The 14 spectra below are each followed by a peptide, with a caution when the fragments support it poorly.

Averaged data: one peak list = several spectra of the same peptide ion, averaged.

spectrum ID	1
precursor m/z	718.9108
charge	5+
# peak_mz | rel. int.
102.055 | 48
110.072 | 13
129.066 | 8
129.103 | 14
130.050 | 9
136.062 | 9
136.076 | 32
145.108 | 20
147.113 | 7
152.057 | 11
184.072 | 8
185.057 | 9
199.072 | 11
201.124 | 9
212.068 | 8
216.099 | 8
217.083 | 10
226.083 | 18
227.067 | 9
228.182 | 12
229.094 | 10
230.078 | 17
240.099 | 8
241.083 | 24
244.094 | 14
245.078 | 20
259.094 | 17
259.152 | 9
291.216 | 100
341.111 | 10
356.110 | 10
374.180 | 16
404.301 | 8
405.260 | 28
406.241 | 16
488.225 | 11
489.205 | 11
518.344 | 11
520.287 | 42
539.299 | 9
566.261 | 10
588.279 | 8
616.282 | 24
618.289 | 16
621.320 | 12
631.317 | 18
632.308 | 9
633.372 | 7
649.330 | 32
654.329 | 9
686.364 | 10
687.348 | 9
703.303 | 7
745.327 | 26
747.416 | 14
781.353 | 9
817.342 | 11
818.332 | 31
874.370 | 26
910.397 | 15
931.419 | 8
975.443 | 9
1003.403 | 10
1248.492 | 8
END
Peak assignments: 291.216 [y1+], 406.241 [y2+], 520.287 [y3+], 649.330 [y4+], 259.152 [b1+], 374.180 [b2+], 616.282 [b4+], 745.327 [b5+], 874.370 [b6+], 1003.403 [b7+], 631.317 [y4-H2O+], 632.308 [y4-NH3+], 588.279 [a4+], 102.055 [immonium E], 145.108 [tag ion]
Interpretation: [+144.1021]-NDQNEEEQNDEPTNK[+144.1021]NS[+79.9663]EEESIENDK[+144.1021] - 35% / [+144.1021]-NDQNEEEQNDEPTNK[+144.1021]NSEEES[+79.9663]IENDK[+144.1021] - 35% / [+144.1021]-NDQNEEEQNDEPT[+79.9663]NK[+144.1021]NSEEESIENDK[+144.1021] - 20%

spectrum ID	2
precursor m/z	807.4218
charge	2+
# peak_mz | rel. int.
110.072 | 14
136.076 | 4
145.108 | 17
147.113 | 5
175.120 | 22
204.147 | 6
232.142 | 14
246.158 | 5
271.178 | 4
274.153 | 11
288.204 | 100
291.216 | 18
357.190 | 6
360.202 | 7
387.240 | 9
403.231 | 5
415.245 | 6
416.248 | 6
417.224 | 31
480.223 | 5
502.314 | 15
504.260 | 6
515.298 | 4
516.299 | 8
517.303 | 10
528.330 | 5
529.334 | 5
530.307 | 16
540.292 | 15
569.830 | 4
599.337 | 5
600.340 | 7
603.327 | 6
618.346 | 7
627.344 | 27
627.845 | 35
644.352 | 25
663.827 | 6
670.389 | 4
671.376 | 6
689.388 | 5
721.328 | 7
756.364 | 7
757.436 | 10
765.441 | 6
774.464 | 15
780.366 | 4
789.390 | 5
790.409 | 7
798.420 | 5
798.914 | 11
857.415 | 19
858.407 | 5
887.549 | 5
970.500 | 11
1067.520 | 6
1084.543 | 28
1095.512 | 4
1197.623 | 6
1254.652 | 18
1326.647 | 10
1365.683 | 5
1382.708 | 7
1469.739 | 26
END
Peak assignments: 175.120 [y1+], 288.204 [y2+], 403.231 [y3+], 540.292 [y4+], 756.364 [y6+], 857.415 [y7+], 970.500 [y8+], 1084.543 [y9+], 1197.623 [y10+], 1254.652 [y11+], 1382.708 [y12+], 232.142 [b1+], 360.202 [b2+], 417.224 [b3+], 530.307 [b4+], 644.352 [b5+], 757.436 [b6+], 1326.647 [b11+], 663.827 [b11++], 271.178 [y2-NH3+], 1067.520 [y9-NH3+], 1365.683 [y12-NH3+], 204.147 [a1+], 502.314 [a4+], 798.420 [p-H2O++], 798.914 [p-NH3++], 110.072 [immonium H], 145.108 [tag ion], 858.407 [y7+ isotope]
Interpretation: [+144.1021]-SQGINLTSEHDIR - 99%

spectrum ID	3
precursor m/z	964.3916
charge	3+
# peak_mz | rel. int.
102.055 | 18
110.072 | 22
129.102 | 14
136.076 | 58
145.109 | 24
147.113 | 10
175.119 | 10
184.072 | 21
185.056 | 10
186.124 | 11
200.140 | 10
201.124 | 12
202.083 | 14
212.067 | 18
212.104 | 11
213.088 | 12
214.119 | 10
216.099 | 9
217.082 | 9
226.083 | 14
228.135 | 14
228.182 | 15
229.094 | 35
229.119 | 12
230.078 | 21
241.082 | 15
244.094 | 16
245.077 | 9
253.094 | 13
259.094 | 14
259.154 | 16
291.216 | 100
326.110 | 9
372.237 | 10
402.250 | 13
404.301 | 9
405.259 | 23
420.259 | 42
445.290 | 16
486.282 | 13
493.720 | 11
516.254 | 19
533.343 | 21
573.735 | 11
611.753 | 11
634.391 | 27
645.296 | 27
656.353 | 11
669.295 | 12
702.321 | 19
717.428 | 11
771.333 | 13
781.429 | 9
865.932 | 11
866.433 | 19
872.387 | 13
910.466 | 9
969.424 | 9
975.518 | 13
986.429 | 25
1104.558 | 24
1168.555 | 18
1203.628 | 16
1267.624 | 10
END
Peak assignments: 291.216 [y1+], 420.259 [y2+], 533.343 [y3+], 634.391 [y4+], 781.429 [y5+], 910.466 [y6+], 1168.555 [y8+], 1267.624 [y9+], 259.154 [b1+], 516.254 [b3+], 645.296 [b4+], 702.321 [b5+], 402.250 [y2-H2O+], 717.428 [y5-CH4SO+], 975.518 [y7-CH4SO+], 1104.558 [y8-CH4SO+], 1203.628 [y9-CH4SO+], 771.333 [b6-H3PO4+], 872.387 [b7-H3PO4+], 986.429 [b8-H3PO4+], 102.055 [immonium E], 145.109 [tag ion]
Interpretation: [+144.1021]-NQEEGS[+79.9663]TNC[+57.0215]S[+79.9663]NVVEEEM[+15.9949]TLEK[+144.1021] - 80% / [+144.1021]-NQEEGST[+79.9663]NC[+57.0215]S[+79.9663]NVVEEEM[+15.9949]TLEK[+144.1021] - 20%

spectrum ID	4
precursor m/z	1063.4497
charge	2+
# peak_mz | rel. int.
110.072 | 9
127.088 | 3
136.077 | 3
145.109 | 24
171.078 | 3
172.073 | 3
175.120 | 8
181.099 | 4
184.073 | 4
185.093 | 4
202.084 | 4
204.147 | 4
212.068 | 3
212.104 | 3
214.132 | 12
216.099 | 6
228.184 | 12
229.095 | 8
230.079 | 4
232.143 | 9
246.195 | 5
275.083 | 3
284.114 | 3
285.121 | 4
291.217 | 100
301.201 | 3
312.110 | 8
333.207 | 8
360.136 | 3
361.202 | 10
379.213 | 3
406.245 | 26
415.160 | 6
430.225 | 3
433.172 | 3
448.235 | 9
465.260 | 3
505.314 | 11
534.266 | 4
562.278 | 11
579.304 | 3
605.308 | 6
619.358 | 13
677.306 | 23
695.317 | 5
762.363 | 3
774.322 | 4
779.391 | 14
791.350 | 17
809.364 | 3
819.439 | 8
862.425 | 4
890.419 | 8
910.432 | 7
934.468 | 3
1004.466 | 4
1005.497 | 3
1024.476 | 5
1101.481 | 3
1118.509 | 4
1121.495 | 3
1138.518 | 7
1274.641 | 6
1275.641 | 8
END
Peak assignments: 291.217 [y1+], 406.245 [y2+], 505.314 [y3+], 619.358 [y4+], 779.391 [y5+], 910.432 [y6+], 1024.476 [y7+], 1138.518 [y8+], 232.143 [b1+], 379.213 [b2+], 762.363 [y5-NH3+], 1121.495 [y8-NH3+], 361.202 [b2-H2O+], 448.235 [b3-H3PO4+], 562.278 [b4-H3PO4+], 677.306 [b5-H3PO4+], 791.350 [b6-H3PO4+], 890.419 [b7-H3PO4+], 1004.466 [b8-H3PO4+], 1118.509 [b9-H3PO4+], 204.147 [a1+], 202.084 [internal-ND-CO], 229.095 [internal-NN], 230.079 [internal-ND], 275.083 [internal-C[+57.0215]N], 360.136 [internal-NNM], 145.109 [tag ion]
Interpretation: [+144.1021]-SFS[+79.9663]NDNVNNMC[+57.0215]NVDK[+144.1021] - 55% / [+144.1021]-S[+79.9663]FSNDNVNNMC[+57.0215]NVDK[+144.1021] - 40%

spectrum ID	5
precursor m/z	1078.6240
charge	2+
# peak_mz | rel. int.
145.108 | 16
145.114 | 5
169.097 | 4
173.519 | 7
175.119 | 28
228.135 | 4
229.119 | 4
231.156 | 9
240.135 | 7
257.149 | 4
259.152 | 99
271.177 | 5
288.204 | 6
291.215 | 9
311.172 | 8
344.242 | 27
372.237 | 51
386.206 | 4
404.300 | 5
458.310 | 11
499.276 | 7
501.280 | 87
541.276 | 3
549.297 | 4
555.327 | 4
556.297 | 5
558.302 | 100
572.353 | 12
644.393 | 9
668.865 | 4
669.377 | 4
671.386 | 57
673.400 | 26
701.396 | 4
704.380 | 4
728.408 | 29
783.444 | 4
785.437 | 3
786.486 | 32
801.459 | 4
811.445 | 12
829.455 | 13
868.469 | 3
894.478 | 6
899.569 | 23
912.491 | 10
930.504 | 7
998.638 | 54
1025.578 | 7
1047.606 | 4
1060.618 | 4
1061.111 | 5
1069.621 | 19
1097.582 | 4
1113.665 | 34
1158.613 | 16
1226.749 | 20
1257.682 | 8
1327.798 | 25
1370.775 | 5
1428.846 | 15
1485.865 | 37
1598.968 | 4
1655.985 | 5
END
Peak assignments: 175.119 [y1+], 288.204 [y2+], 458.310 [y4+], 572.353 [y5+], 673.400 [y6+], 786.486 [y7+], 899.569 [y8+], 998.638 [y9+], 1113.665 [y10+], 1226.749 [y11+], 1327.798 [y12+], 1428.846 [y13+], 1485.865 [y14+], 1655.985 [y16+], 259.152 [b1+], 372.237 [b2+], 501.280 [b3+], 558.302 [b4+], 671.386 [b5+], 728.408 [b6+], 829.455 [b7+], 930.504 [b8+], 1158.613 [b10+], 1257.682 [b11+], 1370.775 [b12+], 271.177 [y2-NH3+], 555.327 [y5-NH3+], 541.276 [b4-NH3+], 811.445 [b7-H2O+], 912.491 [b8-H2O+], 1025.578 [b9-H2O+], 231.156 [a1+], 344.242 [a2+], 801.459 [a7+], 1069.621 [p-H2O++], 228.135 [internal-GLG], 229.119 [internal-ID], 386.206 [internal-LTNG], 145.108 [tag ion]
Interpretation: [+144.1021]-NIEGLGTTIDVILTNGILR - 99%

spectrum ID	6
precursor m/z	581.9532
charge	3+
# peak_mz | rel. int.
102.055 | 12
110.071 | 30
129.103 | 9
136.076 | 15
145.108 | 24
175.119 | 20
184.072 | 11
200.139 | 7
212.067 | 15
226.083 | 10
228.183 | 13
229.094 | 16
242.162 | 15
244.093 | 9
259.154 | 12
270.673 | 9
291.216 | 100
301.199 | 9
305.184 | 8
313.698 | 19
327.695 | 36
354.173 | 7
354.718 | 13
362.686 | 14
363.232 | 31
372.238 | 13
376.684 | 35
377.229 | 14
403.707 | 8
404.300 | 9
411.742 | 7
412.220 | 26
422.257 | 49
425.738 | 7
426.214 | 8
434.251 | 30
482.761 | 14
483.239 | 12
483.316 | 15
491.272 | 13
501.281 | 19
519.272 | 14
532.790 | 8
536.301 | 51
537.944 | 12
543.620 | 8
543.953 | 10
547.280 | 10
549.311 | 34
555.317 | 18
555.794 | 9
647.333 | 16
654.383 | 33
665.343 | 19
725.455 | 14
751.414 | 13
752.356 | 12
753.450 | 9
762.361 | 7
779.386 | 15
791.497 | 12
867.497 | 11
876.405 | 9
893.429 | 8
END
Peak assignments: 291.216 [y1+], 422.257 [y2+], 536.301 [y3+], 665.343 [y4+], 779.386 [y5+], 893.429 [y6+], 752.356 [b5+], 376.684 [b5++], 426.214 [b6++], 483.239 [b7++], 519.272 [y3-NH3+], 647.333 [y4-H2O+], 762.361 [y5-NH3+], 876.405 [y6-NH3+], 483.316 [b3-H3PO4+], 242.162 [b3-H3PO4++], 270.673 [b4-H3PO4++], 654.383 [b5-H3PO4+], 327.695 [b5-H3PO4++], 753.450 [b6-H3PO4+], 377.229 [b6-H3PO4++], 867.497 [b7-H3PO4+], 434.251 [b7-H3PO4++], 491.272 [b8-H3PO4++], 555.794 [b9-H3PO4++], 226.083 [internal-NE-H2O], 229.094 [internal-NN], 244.093 [internal-NE], 102.055 [immonium E], 145.108 [tag ion]
Interpretation: [+144.1021]-RLS[+79.9663]GNVNNENMK[+144.1021] - 99%

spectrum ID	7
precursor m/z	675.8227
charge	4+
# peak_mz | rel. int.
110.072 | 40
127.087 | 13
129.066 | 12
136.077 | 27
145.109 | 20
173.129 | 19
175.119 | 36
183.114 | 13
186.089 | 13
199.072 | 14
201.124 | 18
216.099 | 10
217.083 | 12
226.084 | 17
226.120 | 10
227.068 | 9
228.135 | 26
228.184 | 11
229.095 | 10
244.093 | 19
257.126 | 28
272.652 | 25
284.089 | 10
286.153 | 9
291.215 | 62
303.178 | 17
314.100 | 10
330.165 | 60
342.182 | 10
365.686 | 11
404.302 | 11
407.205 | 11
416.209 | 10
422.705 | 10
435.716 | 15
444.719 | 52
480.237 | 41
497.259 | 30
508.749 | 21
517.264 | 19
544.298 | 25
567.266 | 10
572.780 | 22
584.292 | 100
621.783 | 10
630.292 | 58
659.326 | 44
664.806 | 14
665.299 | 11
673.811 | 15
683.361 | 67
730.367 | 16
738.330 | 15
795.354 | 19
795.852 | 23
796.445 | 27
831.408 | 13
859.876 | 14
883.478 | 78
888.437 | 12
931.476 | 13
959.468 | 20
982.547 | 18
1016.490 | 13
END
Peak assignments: 175.119 [y1+], 303.178 [y2+], 497.259 [y4+], 584.292 [y5+], 683.361 [y6+], 342.182 [y6++], 796.445 [y7+], 883.478 [y8+], 982.547 [y9+], 544.298 [b3+], 272.652 [b3++], 659.326 [b4+], 330.165 [b4++], 730.367 [b5+], 365.686 [b5++], 831.408 [b6+], 416.209 [b6++], 888.437 [b7+], 444.719 [b7++], 959.468 [b8+], 480.237 [b8++], 1016.490 [b9+], 508.749 [b9++], 572.780 [b10++], 630.292 [b11++], 673.811 [b12++], 738.330 [b13++], 795.354 [b14++], 859.876 [b15++], 286.153 [y2-NH3+], 567.266 [y5-NH3+], 407.205 [b6-H2O++], 435.716 [b7-H2O++], 621.783 [b11-NH3++], 664.806 [b12-H2O++], 665.299 [b12-NH3++], 931.476 [a8+], 129.066 [internal-GA], 173.129 [internal-SL-CO], 183.114 [internal-SL-H2O], 186.089 [internal-GQ], 199.072 [internal-SE-H2O], 201.124 [internal-SL], 216.099 [internal-QD-CO], 217.083 [internal-SE], 244.093 [internal-QD], 257.126 [internal-AGQ], 110.072 [immonium H], 145.109 [tag ion], 795.852 [b14++ isotope]
Interpretation: [+144.1021]-RQDDATGAGQDSENEVSLVSGHQR - 99%

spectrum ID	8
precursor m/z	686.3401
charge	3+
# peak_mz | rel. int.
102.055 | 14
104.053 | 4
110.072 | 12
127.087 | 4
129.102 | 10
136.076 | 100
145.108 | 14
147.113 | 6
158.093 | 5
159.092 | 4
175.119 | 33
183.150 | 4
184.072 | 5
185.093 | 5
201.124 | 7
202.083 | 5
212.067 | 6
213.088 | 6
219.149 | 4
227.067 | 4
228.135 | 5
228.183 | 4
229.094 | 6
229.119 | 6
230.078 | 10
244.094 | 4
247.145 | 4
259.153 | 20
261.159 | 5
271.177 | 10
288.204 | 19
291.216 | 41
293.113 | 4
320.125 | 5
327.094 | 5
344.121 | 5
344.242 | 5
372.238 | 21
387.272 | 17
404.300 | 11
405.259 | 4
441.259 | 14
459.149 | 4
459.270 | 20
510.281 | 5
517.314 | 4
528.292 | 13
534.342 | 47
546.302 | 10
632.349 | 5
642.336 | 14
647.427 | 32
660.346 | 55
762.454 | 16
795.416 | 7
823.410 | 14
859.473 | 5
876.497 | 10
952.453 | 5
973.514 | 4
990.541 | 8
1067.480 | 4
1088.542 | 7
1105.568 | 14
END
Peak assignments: 175.119 [y1+], 288.204 [y2+], 387.272 [y3+], 534.342 [y4+], 647.427 [y5+], 762.454 [y6+], 876.497 [y7+], 990.541 [y8+], 1105.568 [y9+], 259.153 [b1+], 372.238 [b2+], 459.270 [b3+], 546.302 [b4+], 660.346 [b5+], 823.410 [b6+], 952.453 [b7+], 1067.480 [b8+], 158.093 [y1-NH3+], 271.177 [y2-NH3+], 517.314 [y4-NH3+], 859.473 [y7-NH3+], 973.514 [y8-NH3+], 1088.542 [y9-NH3+], 441.259 [b3-H2O+], 528.292 [b4-H2O+], 642.336 [b5-H2O+], 344.242 [a2+], 632.349 [a5+], 795.416 [a6+], 184.072 [internal-SN-H2O], 201.124 [internal-LS], 202.083 [internal-SN], 219.149 [internal-FV-CO], 229.094 [internal-NN], 229.119 [internal-DI], 230.078 [internal-DN], 247.145 [internal-FV], 261.159 [internal-IF], 293.113 [internal-YE], 344.121 [internal-DNN], 459.149 [internal-DNND], 102.055 [immonium E], 136.076 [immonium Y], 145.108 [tag ion]
Interpretation: [+144.1021]-NLSSNYEDNNDIFVLR - 99%

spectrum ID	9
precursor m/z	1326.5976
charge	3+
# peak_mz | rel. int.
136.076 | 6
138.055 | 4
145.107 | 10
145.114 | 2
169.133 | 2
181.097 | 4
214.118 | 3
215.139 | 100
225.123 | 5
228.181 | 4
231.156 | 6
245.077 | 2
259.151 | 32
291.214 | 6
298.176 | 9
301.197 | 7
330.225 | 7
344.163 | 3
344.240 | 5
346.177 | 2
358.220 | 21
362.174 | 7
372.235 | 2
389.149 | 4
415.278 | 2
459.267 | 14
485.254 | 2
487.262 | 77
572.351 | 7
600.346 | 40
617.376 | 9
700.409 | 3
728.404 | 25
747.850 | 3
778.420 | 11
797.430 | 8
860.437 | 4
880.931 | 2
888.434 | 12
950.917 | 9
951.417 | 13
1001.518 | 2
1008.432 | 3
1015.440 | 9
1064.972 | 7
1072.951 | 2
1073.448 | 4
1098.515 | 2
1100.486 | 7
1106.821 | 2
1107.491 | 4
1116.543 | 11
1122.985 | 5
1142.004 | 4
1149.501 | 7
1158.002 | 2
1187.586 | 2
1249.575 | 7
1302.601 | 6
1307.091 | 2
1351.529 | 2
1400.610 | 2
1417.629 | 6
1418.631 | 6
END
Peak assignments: 215.139 [y2+], 362.174 [y3+], 259.151 [b1+], 358.220 [b2+], 487.262 [b3+], 600.346 [b4+], 728.404 [b5+], 888.434 [b6+], 1001.518 [b7+], 1116.543 [b8+], 1187.586 [b9+], 1302.601 [b10+], 1417.629 [b11+], 880.931 [b13++], 298.176 [y3-CH4SO+], 344.163 [y3-H2O+], 1400.610 [b11-NH3+], 231.156 [a1+], 330.225 [a2+], 459.267 [a3+], 572.351 [a4+], 700.409 [a5+], 860.437 [a6+], 245.077 [internal-DE], 344.240 [internal-AK[+144.1021]], 389.149 [internal-C[+57.0215]LD], 415.278 [internal-AK[+144.1021]A], 136.076 [immonium Y], 145.107 [tag ion], 1418.631 [b11+ isotope]
Interpretation: [+144.1021]-NVELQC[+57.0215]LDADDAK[+144.1021]ATFDEEEGRDEYDEVAM[+15.9949]PV - 90%

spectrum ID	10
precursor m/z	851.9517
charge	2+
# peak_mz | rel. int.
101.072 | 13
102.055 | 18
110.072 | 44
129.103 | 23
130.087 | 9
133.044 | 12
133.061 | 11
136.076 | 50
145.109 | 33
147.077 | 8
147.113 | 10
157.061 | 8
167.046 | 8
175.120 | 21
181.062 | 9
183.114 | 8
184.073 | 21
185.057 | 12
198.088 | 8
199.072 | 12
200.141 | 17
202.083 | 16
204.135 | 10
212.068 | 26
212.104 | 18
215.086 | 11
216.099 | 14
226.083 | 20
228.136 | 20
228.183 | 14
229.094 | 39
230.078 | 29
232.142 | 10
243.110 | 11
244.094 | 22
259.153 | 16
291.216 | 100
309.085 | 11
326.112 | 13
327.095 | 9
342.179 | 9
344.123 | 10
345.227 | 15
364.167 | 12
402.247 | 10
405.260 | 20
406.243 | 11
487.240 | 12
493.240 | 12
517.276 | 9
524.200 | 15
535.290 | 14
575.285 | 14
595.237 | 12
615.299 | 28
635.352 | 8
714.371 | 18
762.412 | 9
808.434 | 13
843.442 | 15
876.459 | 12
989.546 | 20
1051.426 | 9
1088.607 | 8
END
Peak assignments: 291.216 [y1+], 406.243 [y2+], 535.290 [y3+], 762.412 [y5+], 876.459 [y6+], 989.546 [y7+], 1088.607 [y8+], 259.153 [b1+], 487.240 [b3+], 615.299 [b4+], 714.371 [b5+], 517.276 [y3-H2O+], 843.442 [p-NH3++], 342.179 [internal-NQV], 101.072 [immonium Q], 102.055 [immonium E], 145.109 [tag ion]
Interpretation: [+144.1021]-NNNQVLNNIEDK[+144.1021] - 99%

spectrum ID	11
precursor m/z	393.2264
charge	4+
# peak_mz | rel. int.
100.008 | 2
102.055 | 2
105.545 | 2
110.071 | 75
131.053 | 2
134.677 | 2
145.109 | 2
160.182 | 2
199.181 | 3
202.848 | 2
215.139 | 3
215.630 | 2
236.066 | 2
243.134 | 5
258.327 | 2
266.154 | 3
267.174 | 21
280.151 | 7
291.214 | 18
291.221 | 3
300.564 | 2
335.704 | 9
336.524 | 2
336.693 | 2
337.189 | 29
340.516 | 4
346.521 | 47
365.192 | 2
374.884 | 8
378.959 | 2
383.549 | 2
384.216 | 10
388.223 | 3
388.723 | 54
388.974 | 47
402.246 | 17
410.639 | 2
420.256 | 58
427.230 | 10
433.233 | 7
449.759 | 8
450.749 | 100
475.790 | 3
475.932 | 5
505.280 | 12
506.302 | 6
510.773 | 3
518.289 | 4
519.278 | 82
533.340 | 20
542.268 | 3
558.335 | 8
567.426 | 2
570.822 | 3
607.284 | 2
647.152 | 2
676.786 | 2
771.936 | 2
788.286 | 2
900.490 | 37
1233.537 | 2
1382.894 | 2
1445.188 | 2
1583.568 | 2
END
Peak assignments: 291.214 [y1+], 420.256 [y2+], 533.340 [y3+], 267.174 [y3++], 335.704 [y4++], 449.759 [y6++], 506.302 [y7++], 570.822 [y8++], 215.630 [b2++], 280.151 [b3++], 336.693 [b4++], 900.490 [b6+], 450.749 [b6++], 519.278 [b7++], 346.521 [b7+++], 384.216 [b8+++], 427.230 [b9+++], 402.246 [y2-H2O+], 542.268 [b3-NH3+], 388.723 [p-H2O++++], 215.139 [internal-EL-CO], 243.134 [internal-EL], 102.055 [immonium E], 110.071 [immonium H], 145.109 [tag ion], 388.974 [p-H2O++++ isotope]
Interpretation: [+144.1021]-REELLDHLEK[+144.1021] - 99%

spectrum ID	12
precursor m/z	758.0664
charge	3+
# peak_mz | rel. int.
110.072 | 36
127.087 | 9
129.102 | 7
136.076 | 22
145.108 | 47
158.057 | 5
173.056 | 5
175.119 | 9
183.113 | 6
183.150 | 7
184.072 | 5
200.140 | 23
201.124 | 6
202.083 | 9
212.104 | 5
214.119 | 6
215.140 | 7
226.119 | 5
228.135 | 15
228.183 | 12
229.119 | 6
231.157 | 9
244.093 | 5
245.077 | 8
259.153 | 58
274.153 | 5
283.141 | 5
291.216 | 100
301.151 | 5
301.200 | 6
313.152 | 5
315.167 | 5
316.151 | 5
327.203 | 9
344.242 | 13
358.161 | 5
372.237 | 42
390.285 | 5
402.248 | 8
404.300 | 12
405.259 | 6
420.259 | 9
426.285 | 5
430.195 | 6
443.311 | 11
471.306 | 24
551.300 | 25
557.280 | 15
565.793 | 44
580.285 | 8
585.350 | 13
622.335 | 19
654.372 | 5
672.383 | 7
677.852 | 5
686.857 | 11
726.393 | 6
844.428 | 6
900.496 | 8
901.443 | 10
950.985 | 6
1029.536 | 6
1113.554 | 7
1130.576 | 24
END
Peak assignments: 291.216 [y1+], 420.259 [y2+], 551.300 [y3+], 1130.576 [y8+], 565.793 [y8++], 622.335 [y9++], 686.857 [y10++], 844.428 [y13++], 901.443 [y14++], 950.985 [y15++], 259.153 [b1+], 372.237 [b2+], 471.306 [b3+], 585.350 [b4+], 672.383 [b5+], 900.496 [b7+], 1029.536 [b8+], 402.248 [y2-H2O+], 1113.554 [y8-NH3+], 557.280 [y8-NH3++], 677.852 [y10-H2O++], 654.372 [b5-H2O+], 231.157 [a1+], 344.242 [a2+], 443.311 [a3+], 183.113 [internal-SL-H2O], 184.072 [internal-NS-H2O], 201.124 [internal-SL], 202.083 [internal-NS], 214.119 [internal-VN], 229.119 [internal-LD], 245.077 [internal-DE], 283.141 [internal-VNS-H2O], 301.151 [internal-VNS], 315.167 [internal-NSL], 316.151 [internal-SLD], 327.203 [internal-LVN], 358.161 [internal-LDE], 430.195 [internal-NSLD], 580.285 [internal-PPRND], 145.108 [tag ion]
Interpretation: [+144.1021]-NLVNSLDEIPPRNDMEK[+144.1021] - 99%

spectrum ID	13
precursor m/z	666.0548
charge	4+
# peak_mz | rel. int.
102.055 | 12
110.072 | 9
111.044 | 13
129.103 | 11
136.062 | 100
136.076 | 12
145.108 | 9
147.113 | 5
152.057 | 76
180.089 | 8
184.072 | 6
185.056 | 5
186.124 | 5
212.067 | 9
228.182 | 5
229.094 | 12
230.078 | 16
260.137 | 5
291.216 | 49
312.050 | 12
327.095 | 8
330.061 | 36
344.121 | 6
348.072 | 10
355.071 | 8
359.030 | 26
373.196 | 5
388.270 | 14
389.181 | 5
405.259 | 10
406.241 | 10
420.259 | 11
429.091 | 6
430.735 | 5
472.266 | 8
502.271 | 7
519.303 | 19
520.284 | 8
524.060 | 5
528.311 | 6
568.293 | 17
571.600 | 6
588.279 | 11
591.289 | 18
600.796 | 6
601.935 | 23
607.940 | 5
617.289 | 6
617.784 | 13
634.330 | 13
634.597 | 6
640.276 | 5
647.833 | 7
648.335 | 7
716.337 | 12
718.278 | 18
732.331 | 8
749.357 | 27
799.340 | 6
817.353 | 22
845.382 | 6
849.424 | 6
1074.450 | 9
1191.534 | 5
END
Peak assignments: 291.216 [y1+], 406.241 [y2+], 520.284 [y3+], 634.330 [y4+], 749.357 [y5+], 1191.534 [y9+], 373.196 [b2+], 472.266 [b3+], 502.271 [y3-H2O+], 732.331 [y5-NH3+], 145.108 [tag ion]
Interpretation: [+144.1021]-NNVDNNVDNNNVDNNVDNNDK[+144.1021] - 90%

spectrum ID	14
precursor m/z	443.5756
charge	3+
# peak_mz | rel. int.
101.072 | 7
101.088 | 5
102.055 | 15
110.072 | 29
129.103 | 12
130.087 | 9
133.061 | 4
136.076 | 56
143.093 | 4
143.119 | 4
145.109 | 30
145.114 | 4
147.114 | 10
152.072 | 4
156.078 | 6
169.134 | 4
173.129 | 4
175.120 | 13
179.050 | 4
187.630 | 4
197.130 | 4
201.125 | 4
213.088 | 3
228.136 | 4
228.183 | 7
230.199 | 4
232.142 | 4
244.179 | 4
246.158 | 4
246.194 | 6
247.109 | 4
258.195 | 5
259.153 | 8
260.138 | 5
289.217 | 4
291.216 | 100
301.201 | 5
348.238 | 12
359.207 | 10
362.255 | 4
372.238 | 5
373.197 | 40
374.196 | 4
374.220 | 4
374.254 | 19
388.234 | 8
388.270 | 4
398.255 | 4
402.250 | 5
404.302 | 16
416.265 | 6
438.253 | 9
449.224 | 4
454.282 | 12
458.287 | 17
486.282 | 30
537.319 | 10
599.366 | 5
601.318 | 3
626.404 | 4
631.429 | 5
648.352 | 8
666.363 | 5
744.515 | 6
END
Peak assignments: 291.216 [y1+], 438.253 [y2+], 601.318 [y3+], 259.153 [b1+], 373.197 [b2+], 486.282 [b3+], 599.366 [b4+], 374.254 [y2-CH4SO+], 537.319 [y3-CH4SO+], 666.363 [y4-CH4SO+], 458.287 [a3+], 228.136 [internal-NI], 102.055 [immonium E], 136.076 [immonium Y], 145.109 [tag ion], 374.196 [b2+ isotope]
Interpretation: [+144.1021]-NNIIEYM[+15.9949]K[+144.1021] - 99%

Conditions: Organism(s): Plasmodium falciparum. Fragmentation was carried out by HCD.